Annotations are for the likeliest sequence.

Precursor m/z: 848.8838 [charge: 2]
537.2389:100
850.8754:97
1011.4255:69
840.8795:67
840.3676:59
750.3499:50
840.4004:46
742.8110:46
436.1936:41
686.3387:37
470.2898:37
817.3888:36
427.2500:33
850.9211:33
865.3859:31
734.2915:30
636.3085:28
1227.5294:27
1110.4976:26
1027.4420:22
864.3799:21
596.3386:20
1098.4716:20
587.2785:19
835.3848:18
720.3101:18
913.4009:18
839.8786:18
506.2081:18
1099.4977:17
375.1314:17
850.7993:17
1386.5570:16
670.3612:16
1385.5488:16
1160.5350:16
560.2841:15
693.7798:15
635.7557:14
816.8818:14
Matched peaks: y3 at 436.1936; y4 at 537.2389; y5 at 636.3085; y6 at 750.3499; y8 at 1011.4255; y9 at 1110.4976; y11 at 1385.5488; y12++ at 742.8110; b4 at 427.2500; b5 at 587.2785; b10 at 1160.5350; y12-NH3++ at 734.2915; precursor-H2O++ at 839.8786; precursor-NH3++ at 840.3676; int(VDC[Carbamidomethyl]) at 375.1314; y11 M+1 at 1386.5570
Best candidate: LVVDC[Carbamidomethyl]VM[Oxidation]NNVTC[Carbamidomethyl]TR
Reliability: almost certain
Modifications: carbamidomethylation on C5, oxidation on M7 and carbamidomethylation on C12; Calculated mass: 1695.7742 Da; Precursor mass error: -12.5 ppm; Intensity explained: 46%; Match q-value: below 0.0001; Measured neutral mass: 1695.753 Da; Order not fixed by the main ion series: L1-V2, M7-N8, C12-R14

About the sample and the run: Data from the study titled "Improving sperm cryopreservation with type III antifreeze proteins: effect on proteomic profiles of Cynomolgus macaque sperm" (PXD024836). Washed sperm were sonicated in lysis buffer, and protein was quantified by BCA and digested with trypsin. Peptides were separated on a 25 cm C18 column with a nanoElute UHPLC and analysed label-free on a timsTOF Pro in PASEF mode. Conditions of this sample: organism: Macaca fascicularis; material: sperm. The enzyme used for digestion was trypsin. The experiment used timsTOF Pro as its mass spectrometer.